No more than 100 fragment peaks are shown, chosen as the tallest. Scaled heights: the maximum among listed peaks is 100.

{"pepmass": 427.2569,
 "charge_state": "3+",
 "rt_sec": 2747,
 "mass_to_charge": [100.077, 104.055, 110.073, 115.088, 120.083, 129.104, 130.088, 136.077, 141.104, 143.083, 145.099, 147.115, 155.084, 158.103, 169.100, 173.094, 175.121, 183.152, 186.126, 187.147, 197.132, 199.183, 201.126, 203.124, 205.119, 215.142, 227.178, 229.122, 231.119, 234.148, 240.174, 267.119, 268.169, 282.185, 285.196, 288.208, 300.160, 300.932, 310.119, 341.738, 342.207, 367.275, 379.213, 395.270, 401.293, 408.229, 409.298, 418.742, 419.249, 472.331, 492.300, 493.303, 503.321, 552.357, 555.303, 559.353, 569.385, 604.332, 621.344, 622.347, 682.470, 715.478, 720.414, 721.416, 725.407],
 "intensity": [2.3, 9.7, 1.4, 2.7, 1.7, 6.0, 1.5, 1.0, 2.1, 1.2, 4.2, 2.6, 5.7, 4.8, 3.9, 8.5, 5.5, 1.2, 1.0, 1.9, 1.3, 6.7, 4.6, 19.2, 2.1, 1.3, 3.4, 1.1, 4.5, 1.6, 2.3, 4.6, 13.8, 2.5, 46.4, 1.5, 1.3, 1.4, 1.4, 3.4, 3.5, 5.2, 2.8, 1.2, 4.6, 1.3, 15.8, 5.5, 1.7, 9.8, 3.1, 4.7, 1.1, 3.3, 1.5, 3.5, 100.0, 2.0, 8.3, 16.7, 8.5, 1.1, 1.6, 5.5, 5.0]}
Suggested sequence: AADGHIVLGVLSK (fairly high)
PTMs: none
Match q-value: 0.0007
Neutral mass: 1278.749 Da
Order taken from the database: D3-I6, V7-L8, G9-L11
Labelled peaks:
- 110.073: imm(H)
- 115.088: a2+
- 129.104: y1-H2O+
- 130.088: y1-NH3+
- 143.083: b2+
- 147.115: y1+
- 215.142: y4-NH3++
- 234.148: y2+
- 503.321: y5+
- 715.478: y7+

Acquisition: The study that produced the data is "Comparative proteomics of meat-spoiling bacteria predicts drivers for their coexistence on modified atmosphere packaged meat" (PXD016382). Sample details: material: bacterial cells; medium: meat simulation medium; time: exponential growth phase. Digest: trypsin. The instrument in this experiment was Q Exactive HF-X; ions were fragmented by HCD.